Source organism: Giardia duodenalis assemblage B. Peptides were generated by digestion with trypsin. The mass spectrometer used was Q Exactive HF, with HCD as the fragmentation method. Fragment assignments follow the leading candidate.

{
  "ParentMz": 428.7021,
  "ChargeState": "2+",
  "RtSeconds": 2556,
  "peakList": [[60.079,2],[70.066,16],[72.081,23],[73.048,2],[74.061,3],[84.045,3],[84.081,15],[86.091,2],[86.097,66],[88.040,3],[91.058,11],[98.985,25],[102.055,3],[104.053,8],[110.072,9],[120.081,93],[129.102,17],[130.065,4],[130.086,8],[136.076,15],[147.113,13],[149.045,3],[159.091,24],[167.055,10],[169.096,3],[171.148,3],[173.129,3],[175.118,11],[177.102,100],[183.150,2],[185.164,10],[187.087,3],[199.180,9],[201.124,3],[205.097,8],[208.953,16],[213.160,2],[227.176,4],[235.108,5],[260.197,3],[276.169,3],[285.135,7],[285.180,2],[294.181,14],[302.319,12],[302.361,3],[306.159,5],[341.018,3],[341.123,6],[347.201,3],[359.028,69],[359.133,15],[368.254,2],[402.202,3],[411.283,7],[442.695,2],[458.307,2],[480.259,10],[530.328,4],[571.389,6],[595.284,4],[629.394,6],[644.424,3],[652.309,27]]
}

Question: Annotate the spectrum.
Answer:
  147.113 y1
  294.181 y2
  480.259 y3
  595.284 y4
  652.309 y5
  205.097 b2
  129.102 y1-H2O
  130.086 y1-NH3
  276.169 y2-H2O
  187.087 b2-H2O
  359.133 b4-H2O
  177.102 a2
  84.081 imm K-NH3
  88.040 imm D
  120.081 imm F
  159.091 imm W

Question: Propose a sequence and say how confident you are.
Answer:
1) GFGDWFK - high